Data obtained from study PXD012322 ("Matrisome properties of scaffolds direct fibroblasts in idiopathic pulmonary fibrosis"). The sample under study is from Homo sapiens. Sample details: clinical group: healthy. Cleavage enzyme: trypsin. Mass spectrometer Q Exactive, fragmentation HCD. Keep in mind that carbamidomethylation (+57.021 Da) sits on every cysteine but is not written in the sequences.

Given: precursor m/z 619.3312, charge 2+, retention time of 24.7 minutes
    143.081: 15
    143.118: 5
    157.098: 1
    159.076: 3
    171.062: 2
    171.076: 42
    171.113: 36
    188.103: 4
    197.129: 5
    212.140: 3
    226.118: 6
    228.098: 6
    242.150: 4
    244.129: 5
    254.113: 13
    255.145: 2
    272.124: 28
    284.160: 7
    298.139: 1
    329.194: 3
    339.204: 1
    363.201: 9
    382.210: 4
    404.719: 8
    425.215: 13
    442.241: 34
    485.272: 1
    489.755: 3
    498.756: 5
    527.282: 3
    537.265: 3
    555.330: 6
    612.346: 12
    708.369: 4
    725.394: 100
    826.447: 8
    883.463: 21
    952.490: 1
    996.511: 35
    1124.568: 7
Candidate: LGAP[Oxidation]GTP[Oxidation]GLP[Oxidation]GPR
Conf.: more likely than not
Also possible: nothing close
Neutral mass: 1236.648 Da
Peaks accounted for:
  329.194 y3
  442.241 y4
  555.330 y5
  612.346 y6
  725.394 y7
  363.201 y7^2+
  826.447 y8
  883.463 y9
  996.511 y10
  498.756 y10^2+
  1124.568 y12
  171.113 b2
  242.150 b3
  255.145 y2-NH3
  425.215 y4-NH3
  708.369 y7-NH3
  404.719 y8-H2O^2+
  489.755 y10-H2O^2+
  143.118 a2
  143.081 int(P[Oxidation]G-CO)
  159.076 int(GT)
  171.076 int(P[Oxidation]G)
  254.113 int(P[Oxidation]GT-H2O)
  272.124 int(P[Oxidation]GT)
  284.160 int(P[Oxidation]GL)